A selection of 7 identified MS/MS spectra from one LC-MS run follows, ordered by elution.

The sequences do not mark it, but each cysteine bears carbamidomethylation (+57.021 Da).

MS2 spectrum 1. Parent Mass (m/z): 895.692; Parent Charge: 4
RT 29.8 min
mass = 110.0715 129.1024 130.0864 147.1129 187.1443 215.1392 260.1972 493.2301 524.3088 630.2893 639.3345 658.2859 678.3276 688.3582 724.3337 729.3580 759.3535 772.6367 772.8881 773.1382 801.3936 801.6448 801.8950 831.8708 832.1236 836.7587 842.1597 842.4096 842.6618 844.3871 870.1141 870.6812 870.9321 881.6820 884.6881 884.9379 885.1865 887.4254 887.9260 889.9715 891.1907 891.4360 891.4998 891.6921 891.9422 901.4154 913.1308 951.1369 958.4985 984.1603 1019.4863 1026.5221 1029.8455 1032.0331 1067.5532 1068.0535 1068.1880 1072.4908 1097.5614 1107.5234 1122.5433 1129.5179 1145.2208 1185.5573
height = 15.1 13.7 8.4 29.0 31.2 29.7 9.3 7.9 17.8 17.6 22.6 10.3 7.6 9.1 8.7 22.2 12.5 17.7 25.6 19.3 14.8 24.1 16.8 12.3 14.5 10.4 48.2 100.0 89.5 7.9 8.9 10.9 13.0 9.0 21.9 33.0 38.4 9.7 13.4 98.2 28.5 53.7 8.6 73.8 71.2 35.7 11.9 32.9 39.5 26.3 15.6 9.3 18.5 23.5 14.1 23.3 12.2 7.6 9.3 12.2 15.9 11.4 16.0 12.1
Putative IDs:
1. TLYDHVDEVTCLAFHPTEQILASGSRDYTLK (99%)
Peak assignments:
842.4096: y29^4 iso1
889.9715: y16^2
842.6618: y29^4 iso2
891.6921: p-NH3^4 iso1
891.9422: p-NH3^4 iso2
891.4360: p-NH3^4
842.1597: y29^4
958.4985: y17^2
901.4154: b15^2
951.1369: y25^3
187.1443: a2
215.1392: b2
147.1129: y1
891.1907: p-H2O^4
984.1603: y26^3
801.6448: y28^4 iso1
1032.0331: y18^2
1068.0535: y19^2 iso1
639.3345: y5
729.3580: b6
1029.8455: y27^3
524.3088: y4
630.2893: b5
801.8950: y28^4 iso2
1145.2208: b30^3
1122.5433: y29^3
1019.4863: b27^3
110.0715: Imm-H
801.3936: y28^4
1067.5532: y19^2
129.1024: y1-H2O
759.3535: b13^2
1068.1880: y28^3
1107.5234: b29^3
1185.5573: b20^2
836.7587: y22^3
658.2859: b11-H2O^2
1026.5221: y9
1097.5614: y10
260.1972: y2
688.3582: y18^3
130.0864: y1-NH3
493.2301: b4
844.3871: b7
1072.4908: b9

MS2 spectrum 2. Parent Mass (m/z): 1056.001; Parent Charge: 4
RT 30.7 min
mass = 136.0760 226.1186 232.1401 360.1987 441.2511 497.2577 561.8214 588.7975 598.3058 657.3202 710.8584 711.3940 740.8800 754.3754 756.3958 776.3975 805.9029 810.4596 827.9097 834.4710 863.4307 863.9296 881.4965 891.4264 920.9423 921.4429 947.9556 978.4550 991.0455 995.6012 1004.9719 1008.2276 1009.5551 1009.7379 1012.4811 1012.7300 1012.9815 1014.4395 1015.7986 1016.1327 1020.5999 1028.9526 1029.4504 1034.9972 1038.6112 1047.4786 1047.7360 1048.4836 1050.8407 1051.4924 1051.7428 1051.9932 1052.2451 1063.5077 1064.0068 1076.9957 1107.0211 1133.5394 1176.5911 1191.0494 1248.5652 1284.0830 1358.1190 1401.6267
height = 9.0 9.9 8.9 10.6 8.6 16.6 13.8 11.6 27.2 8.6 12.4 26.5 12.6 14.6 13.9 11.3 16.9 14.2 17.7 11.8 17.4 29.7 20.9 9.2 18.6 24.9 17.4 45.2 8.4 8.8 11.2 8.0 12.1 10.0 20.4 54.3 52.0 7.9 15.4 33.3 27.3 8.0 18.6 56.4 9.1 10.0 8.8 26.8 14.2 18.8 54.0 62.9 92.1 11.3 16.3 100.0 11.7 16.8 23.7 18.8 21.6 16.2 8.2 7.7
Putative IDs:
1. SSPQKEVKYEPFSFADDIGSNNCGYYDLQAVLTHQGR (99%)
Peak assignments:
1076.9957: y19^2
1052.2451: p-NH3^4 iso2
1051.9932: p-NH3^4 iso1
1034.9972: b18^2
1012.7300: y35^4 iso1
1051.7428: p-NH3^4
1012.9815: y35^4 iso2
978.4550: b17^2
1016.1327: y27^3 iso1
863.9296: b15^2 iso1
598.3058: y5
1048.4836: y18^2
711.3940: y6
921.4429: b16^2 iso1
1176.5911: b10
1248.5652: y22^2
881.4965: y8
1012.4811: y35^4
1051.4924: p-H2O^4
1191.0494: y21^2
920.9423: b16^2
827.9097: b14^2
863.4307: b15^2
947.9556: y16^2
1133.5394: y20^2
497.2577: y4
1064.0068: b19^2 iso1
1284.0830: y23^2
1015.7986: y27^3
754.3754: b13^2
810.4596: y7
756.3958: b7
561.8214: y10^2
710.8584: b12^2
1009.5551: y9
1107.0211: b20^2
588.7975: b10^2
1063.5077: b19^2
1004.9719: y17^2
360.1987: y3
226.1186: internal PQ
136.0760: Imm-Y
232.1401: y2
657.3202: b6
441.2511: y8^2

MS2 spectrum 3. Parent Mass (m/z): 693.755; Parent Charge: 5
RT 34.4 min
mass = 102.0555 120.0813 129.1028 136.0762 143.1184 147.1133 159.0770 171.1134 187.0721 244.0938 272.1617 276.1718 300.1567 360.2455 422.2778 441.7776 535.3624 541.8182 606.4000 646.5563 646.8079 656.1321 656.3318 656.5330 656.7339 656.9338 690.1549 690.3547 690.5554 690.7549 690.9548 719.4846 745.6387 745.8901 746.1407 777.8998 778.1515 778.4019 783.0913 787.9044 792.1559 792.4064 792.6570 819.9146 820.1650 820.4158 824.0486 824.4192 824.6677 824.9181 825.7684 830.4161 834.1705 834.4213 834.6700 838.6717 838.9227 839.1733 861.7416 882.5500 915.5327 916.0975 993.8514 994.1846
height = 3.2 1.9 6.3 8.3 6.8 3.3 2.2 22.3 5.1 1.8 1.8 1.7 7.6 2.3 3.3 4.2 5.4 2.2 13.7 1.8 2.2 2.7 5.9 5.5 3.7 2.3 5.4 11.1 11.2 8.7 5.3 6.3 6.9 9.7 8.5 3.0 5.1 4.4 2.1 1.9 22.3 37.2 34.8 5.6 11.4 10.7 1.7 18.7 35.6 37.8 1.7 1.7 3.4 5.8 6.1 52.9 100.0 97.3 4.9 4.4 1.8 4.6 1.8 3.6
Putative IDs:
1. LGEGEGSMTKEEFTKMKQELEAEYLAIFKK (90%)
Peak assignments:
171.1134: b2
606.4000: y5
690.5554: p-NH3^5 iso1
690.3547: p-NH3^5
690.7549: p-NH3^5 iso2
136.0762: Imm-Y
300.1567: b3
143.1184: a2
129.1028: y1-H2O
719.4846: y6
535.3624: y4
690.1549: p-H2O^5
690.9548: p-NH3^5 iso3
861.7416: b23^3
916.0975: b24^3
882.5500: y7
441.7776: y7^2
994.1846: y25^3 iso1
147.1133: y1
422.2778: y3
102.0555: Imm-E
360.2455: y6^2
541.8182: y9^2
120.0813: Imm-F
993.8514: y25^3
272.1617: a3
825.7684: y20^3

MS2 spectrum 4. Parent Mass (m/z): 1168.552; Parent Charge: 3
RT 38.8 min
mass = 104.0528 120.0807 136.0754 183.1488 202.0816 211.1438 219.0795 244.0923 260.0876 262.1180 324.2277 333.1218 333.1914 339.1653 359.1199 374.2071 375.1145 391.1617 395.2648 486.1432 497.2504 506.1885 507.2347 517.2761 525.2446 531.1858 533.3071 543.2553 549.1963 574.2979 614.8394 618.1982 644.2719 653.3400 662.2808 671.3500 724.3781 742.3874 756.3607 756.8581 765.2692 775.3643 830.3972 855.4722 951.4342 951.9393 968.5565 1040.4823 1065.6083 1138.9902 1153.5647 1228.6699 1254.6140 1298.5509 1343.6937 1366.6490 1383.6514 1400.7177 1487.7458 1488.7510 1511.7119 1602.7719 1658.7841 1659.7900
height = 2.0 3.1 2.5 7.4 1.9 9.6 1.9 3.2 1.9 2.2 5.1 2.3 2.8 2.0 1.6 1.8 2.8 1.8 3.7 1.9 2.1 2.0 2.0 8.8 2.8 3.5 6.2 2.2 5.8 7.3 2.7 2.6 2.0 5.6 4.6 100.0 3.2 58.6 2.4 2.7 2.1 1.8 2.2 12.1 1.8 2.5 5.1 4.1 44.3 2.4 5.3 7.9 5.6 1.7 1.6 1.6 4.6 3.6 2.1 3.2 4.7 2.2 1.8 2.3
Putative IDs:
1. MSNSEIIQHLTEQFNEDSGDYPLIAPGPSWK (99%)
Peak assignments:
671.3500: y6
742.3874: y7
1065.6083: y10
855.4722: y8
211.1438: internal PL
517.2761: y4
1228.6699: y11
183.1488: internal PL-CO
574.2979: y5
533.3071: y10^2
549.1963: b5
653.3400: y6-H2O
1254.6140: b11
1153.5647: b10
324.2277: internal PLI
968.5565: y9
1511.7119: b13
1383.6514: b12
662.2808: b6
1040.4823: b9
395.2648: internal PLIA
1400.7177: y13
531.1858: b5-H2O
244.0923: internal NE
724.3781: y7-H2O
1488.7510: y14 iso1
120.0807: Imm-F
525.2446: internal PGPSW
333.1914: y2
375.1145: internal DSGD
614.8394: y11^2
756.8581: b13^2 iso1
951.9393: b16^2 iso1
136.0754: Imm-Y
756.3607: b13^2
333.1218: b3
1659.7900: b14 iso1
1602.7719: y15
262.1180: internal FN
1487.7458: y14
506.1885: internal FNED
104.0528: Imm-M
644.2719: b6-H2O
339.1653: internal PGPS
260.0876: internal DSG
202.0816: internal SN
219.0795: b2
374.2071: internal YPL
1658.7841: b14
775.3643: b7
391.1617: internal FNE
951.4342: b16^2
1343.6937: y12
359.1199: internal NED

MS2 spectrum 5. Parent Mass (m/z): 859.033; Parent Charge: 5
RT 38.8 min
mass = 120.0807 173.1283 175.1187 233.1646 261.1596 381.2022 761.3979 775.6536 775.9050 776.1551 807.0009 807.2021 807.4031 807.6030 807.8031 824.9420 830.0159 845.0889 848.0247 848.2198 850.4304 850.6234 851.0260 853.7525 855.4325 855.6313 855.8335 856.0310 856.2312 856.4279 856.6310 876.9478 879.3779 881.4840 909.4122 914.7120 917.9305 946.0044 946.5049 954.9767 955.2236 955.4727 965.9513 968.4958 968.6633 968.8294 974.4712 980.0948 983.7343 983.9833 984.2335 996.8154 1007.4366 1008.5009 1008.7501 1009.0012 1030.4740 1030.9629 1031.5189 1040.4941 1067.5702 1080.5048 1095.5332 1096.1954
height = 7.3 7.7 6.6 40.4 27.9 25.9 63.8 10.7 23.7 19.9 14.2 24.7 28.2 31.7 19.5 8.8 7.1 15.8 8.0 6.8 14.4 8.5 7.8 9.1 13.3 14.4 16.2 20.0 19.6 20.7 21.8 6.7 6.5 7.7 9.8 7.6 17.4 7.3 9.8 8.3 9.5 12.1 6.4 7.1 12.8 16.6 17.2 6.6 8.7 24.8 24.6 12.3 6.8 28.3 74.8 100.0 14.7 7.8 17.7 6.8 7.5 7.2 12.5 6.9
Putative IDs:
1. FIVDYCEKHPEAAQEIEVELELSKEMVSLLPTKMER (90%)
Peak assignments:
761.3979: y6
233.1646: a2
807.6030: y34^5 iso3
807.4031: y34^5 iso2
261.1596: b2
381.2022: y6^2
807.2021: y34^5 iso1
856.0310: p-NH3^5 iso2
856.2312: p-NH3^5 iso3
855.8335: p-NH3^5 iso1
1030.4740: b17^2
855.6313: p-NH3^5
807.0009: y34^5
855.4325: p-H2O^5
946.5049: y16^2 iso1
909.4122: b15^2
824.9420: y14^2
881.4840: y15^2
120.0807: Imm-F
946.0044: y16^2
175.1187: y1
965.9513: b16^2

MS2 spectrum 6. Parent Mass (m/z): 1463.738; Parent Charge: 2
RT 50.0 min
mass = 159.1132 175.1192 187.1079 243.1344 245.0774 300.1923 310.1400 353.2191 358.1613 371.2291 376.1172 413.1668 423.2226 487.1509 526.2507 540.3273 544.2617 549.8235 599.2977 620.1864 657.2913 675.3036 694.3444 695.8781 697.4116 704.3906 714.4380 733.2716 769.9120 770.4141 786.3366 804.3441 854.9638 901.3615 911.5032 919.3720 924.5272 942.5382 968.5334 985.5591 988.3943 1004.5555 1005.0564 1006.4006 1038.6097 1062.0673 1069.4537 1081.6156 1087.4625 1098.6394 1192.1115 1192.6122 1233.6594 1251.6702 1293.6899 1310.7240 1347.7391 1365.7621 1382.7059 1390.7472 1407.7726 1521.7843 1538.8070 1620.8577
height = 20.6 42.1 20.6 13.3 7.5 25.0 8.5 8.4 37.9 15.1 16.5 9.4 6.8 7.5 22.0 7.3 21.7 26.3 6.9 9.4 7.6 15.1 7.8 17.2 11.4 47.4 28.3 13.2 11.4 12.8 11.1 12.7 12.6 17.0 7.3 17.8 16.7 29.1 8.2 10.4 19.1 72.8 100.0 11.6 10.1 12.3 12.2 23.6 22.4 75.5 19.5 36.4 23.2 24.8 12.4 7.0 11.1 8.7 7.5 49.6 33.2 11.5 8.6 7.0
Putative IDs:
1. SVLEDMEDSVLAVMPPDIAAEAQALRR (99%)
Peak assignments:
1005.0564: y19^2 iso1
1098.6394: y10
1004.5555: y19^2
1390.7472: y13-NH3
704.3906: y13^2
175.1192: y1
358.1613: internal LED
1192.6122: y22^2 iso1
1407.7726: y13
714.4380: y6
300.1923: b3
1081.6156: y10-NH3
1087.4625: b10-H2O
526.2507: b5-H2O
544.2617: b5
159.1132: a2
187.1079: b2
1192.1115: y22^2
988.3943: b9-H2O
919.3720: b8
695.8781: y13-NH3^2
901.3615: b8-H2O
376.1172: internal EDM
371.2291: internal SVLA
675.3036: b6
243.1344: internal LE
770.4141: y14^2 iso1
804.3441: b7
854.9638: y16^2
1293.6899: y12-NH3
1062.0673: y20^2
1006.4006: b9
1521.7843: y14-NH3
697.4116: y6-NH3
769.9120: y14^2
786.3366: b7-H2O
985.5591: y9
1538.8070: y14
310.1400: internal PPD
968.5334: y9-NH3
657.2913: b6-H2O
245.0774: internal ED
911.5032: y17^2
1310.7240: y12
1620.8577: y15-NH3
423.2226: internal PPDI

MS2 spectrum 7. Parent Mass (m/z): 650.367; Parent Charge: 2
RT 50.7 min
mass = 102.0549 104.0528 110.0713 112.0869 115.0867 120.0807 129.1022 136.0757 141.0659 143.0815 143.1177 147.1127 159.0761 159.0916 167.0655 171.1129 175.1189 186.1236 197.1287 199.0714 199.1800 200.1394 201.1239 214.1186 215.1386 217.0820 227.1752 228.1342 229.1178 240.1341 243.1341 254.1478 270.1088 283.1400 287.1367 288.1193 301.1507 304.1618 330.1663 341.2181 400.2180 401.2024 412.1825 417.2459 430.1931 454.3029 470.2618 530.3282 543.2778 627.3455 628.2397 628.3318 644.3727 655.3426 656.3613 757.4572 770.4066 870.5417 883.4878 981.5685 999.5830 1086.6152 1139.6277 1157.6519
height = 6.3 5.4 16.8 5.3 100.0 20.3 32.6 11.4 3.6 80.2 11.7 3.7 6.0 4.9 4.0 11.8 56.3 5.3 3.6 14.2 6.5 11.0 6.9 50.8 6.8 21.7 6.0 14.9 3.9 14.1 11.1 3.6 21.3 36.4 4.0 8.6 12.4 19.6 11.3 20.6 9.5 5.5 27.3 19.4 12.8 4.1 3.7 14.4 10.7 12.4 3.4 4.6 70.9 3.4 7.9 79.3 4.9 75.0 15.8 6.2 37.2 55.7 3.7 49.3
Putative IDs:
1. [Carbamyl]-VASELINILER (99%)
Peak assignments:
115.0867: a1
143.0815: b1
757.4572: y6
870.5417: y7
644.3727: y5
175.1189: y1
1086.6152: y9
214.1186: b2
1157.6519: y10
999.5830: y8
283.1400: b3-H2O
412.1825: b4-H2O
217.0820: internal SE
270.1088: internal ASE-H2O
341.2181: internal LIN
304.1618: y2
417.2459: y3
883.4878: b8
228.1342: internal IN
530.3282: y4
199.0714: internal SE-H2O
430.1931: b4
627.3455: y5-NH3
301.1507: b3
330.1663: internal SEL
243.1341: internal EL
200.1394: internal IN-CO
543.2778: b5
400.2180: y3-NH3
288.1193: internal ASE
656.3613: b6
215.1386: internal EL-CO
199.1800: internal LI-CO
102.0549: Imm-E
981.5685: y8-H2O
159.0761: internal AS
227.1752: internal LI
401.2024: internal ASEL
186.1236: a2
112.0869: Imm-R-NH3
770.4066: b7
454.3029: internal LINI
287.1367: y2-NH3
470.2618: internal ELIN
141.0659: internal AS-H2O

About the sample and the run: The origin of the sample is Homo sapiens. Experimental condition: clinical group: histologically normal; time: fetal; material: ovary; extract: basic reversed-phase peptide fractionation; method: basic reversed-phase fractionation, LTQ Orbitrap Velos; fraction: 15. Peptides were generated by digestion with trypsin. Peptide fragmentation: HCD.